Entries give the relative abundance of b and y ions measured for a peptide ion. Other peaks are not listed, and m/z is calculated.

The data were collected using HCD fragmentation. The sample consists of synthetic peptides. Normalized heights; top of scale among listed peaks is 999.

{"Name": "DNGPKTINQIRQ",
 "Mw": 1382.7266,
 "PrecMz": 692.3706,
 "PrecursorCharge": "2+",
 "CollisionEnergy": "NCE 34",
 "mz_values": [147.076, 230.077, 287.099, 303.178, 384.151, 416.262, 500.799, 512.246, 544.320, 549.325, 577.836, 613.294, 619.336, 634.857, 658.363, 771.447, 840.421, 968.480, 1000.590, 1081.564, 1097.643, 1154.664],
 "intensity_values": [999, 210, 140, 250, 40, 150, 110, 10, 160, 450, 509, 90, 190, 719, 569, 559, 30, 50, 150, 20, 100, 60],
 "assignment": ["y1", "b2", "b3", "y2", "b4", "y3", "y8^2", "b5", "y4", "y9^2", "y10^2", "b6", "b11^2", "y11^2", "y5", "y6", "b8", "b9", "y8", "b10", "y9", "y10"]}

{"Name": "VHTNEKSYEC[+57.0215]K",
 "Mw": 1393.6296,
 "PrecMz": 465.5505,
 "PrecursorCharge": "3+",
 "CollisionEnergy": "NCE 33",
 "mz_values": [147.113, 237.135, 307.143, 338.182, 436.186, 529.235, 579.758, 581.268, 599.249, 648.288, 686.281, 814.376],
 "intensity_values": [569, 959, 999, 160, 240, 100, 559, 190, 350, 290, 879, 190],
 "assignment": ["y1", "b2", "y2", "b3", "y3", "y8^2", "y9^2", "b5", "y4", "y10^2", "y5", "y6"]}

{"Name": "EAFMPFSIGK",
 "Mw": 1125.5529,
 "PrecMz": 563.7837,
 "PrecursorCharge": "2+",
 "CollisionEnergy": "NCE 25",
 "mz_values": [201.087, 204.134, 317.218, 324.689, 348.155, 390.210, 404.250, 463.744, 479.196, 551.319, 648.372, 779.412, 926.480],
 "intensity_values": [100, 40, 20, 100, 130, 50, 40, 10, 10, 30, 999, 140, 150],
 "assignment": ["b2", "y2", "y3", "y6^2", "b3", "y7^2", "y4", "y8^2", "b4", "y5", "y6", "y7", "y8"]}

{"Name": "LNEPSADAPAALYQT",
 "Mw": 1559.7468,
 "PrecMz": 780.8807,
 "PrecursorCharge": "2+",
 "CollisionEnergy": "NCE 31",
 "mz_values": [120.066, 228.134, 248.124, 357.177, 411.187, 595.309, 612.299, 763.398, 798.363, 966.453, 1037.490, 1150.574],
 "intensity_values": [376, 927, 999, 666, 304, 130, 188, 666, 550, 319, 550, 492],
 "assignment": ["y1", "b2", "y2", "b3", "y3", "y5", "b6", "y7", "b8", "b10", "b11", "b12"]}

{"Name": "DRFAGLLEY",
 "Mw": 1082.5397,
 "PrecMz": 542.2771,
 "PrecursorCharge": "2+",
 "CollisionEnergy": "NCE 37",
 "mz_values": [182.081, 272.135, 311.124, 419.204, 490.241, 547.262, 660.346, 773.430, 902.473],
 "intensity_values": [769, 60, 30, 20, 30, 290, 999, 480, 300],
 "assignment": ["y1", "b2", "y2", "b3", "b4", "b5", "b6", "b7", "b8"]}

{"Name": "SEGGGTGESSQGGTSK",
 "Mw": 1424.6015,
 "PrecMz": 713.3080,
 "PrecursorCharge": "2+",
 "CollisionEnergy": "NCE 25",
 "mz_values": [147.113, 217.082, 234.145, 274.103, 331.125, 335.193, 392.214, 449.235, 489.194, 519.739, 546.215, 548.249, 576.760, 605.271, 664.326, 669.792, 675.258, 751.358, 880.401, 937.422, 977.381, 1038.470, 1095.491, 1152.513, 1209.534],
 "intensity_values": [120, 559, 150, 150, 140, 100, 100, 370, 120, 30, 30, 40, 430, 480, 420, 80, 80, 759, 330, 999, 40, 290, 270, 290, 440],
 "assignment": ["y1", "b2", "y2", "b3", "b4", "y3", "y4", "y5", "b6", "y11^2", "b7", "y12^2", "y13^2", "y14^2", "y7", "y15^2", "b8", "y8", "y9", "y10", "b11", "y11", "y12", "y13", "y14"]}

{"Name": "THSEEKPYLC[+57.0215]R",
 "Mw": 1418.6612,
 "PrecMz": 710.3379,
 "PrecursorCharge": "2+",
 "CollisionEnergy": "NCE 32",
 "mz_values": [175.119, 239.114, 326.146, 335.150, 448.234, 455.188, 584.231, 591.285, 659.814, 708.350, 712.326, 836.445, 965.487, 1094.530, 1181.562],
 "intensity_values": [70, 899, 140, 40, 20, 90, 90, 190, 300, 689, 90, 300, 200, 250, 999],
 "assignment": ["y1", "b2", "b3", "y2", "y3", "b4", "b5", "y9^2", "y10^2", "y5", "b6", "y6", "y7", "y8", "y9"]}

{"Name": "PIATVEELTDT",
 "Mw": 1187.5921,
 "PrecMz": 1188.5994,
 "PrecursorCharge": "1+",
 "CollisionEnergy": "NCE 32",
 "mz_values": [211.144, 235.092, 282.181, 336.140, 383.229, 449.224, 482.297, 611.340, 740.383, 853.467, 954.514, 1069.541],
 "intensity_values": [567, 25, 999, 37, 999, 37, 321, 456, 493, 123, 25, 37],
 "assignment": ["b2", "y2", "b3", "y3", "b4", "y4", "b5", "b6", "b7", "b8", "b9", "b10"]}

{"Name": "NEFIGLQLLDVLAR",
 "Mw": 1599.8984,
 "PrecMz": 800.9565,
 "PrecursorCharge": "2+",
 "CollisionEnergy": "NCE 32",
 "mz_values": [175.119, 244.093, 246.156, 359.240, 391.161, 458.309, 504.245, 561.267, 573.336, 674.351, 686.420, 799.504, 927.562, 1040.646, 1097.668, 1210.752, 1357.820],
 "intensity_values": [130, 529, 50, 70, 689, 220, 30, 40, 120, 10, 180, 250, 330, 150, 999, 310, 140],
 "assignment": ["y1", "b2", "y2", "y3", "b3", "y4", "b4", "b5", "y5", "b6", "y6", "y7", "y8", "y9", "y10", "y11", "y12"]}

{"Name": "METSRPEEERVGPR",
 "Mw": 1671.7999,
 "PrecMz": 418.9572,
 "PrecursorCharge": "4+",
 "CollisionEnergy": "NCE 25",
 "mz_values": [261.090, 357.206, 421.728, 437.897, 471.580, 514.594, 534.775],
 "intensity_values": [40, 100, 10, 50, 759, 999, 40],
 "assignment": ["b2", "y6^2", "y7^2", "y11^3", "y12^3", "y13^3", "y9^2"]}

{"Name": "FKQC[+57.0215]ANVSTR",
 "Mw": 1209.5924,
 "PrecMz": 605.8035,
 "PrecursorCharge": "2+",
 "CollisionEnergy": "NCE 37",
 "mz_values": [175.119, 276.171, 363.199, 404.229, 462.267, 532.269, 576.310, 647.347, 807.378, 935.436],
 "intensity_values": [160, 270, 170, 140, 90, 200, 130, 270, 699, 999],
 "assignment": ["y1", "b2", "y3", "b3", "y4", "y9^2", "y5", "y6", "y7", "y8"]}

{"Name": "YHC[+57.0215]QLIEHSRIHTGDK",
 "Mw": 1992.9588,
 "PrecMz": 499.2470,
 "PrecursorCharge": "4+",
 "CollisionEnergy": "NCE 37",
 "mz_values": [147.113, 262.140, 295.113, 301.130, 319.161, 350.853, 420.209, 457.246, 461.160, 525.776, 557.268, 565.286, 589.219, 590.297, 610.972, 646.839, 670.352, 702.303, 703.381, 815.387, 847.426, 913.485, 1050.544, 1179.587],
 "intensity_values": [370, 150, 30, 999, 300, 110, 400, 250, 380, 689, 140, 30, 569, 400, 50, 270, 40, 390, 160, 40, 30, 230, 80, 30],
 "assignment": ["y1", "y2", "b4^2", "b2", "y3", "y9^3", "y4", "y8^2", "b3", "y9^2", "y5", "y14^3", "b4", "y10^2", "y15^3", "y11^2", "y6", "b5", "y12^2", "b6", "y14^2", "y8", "y9", "y10"]}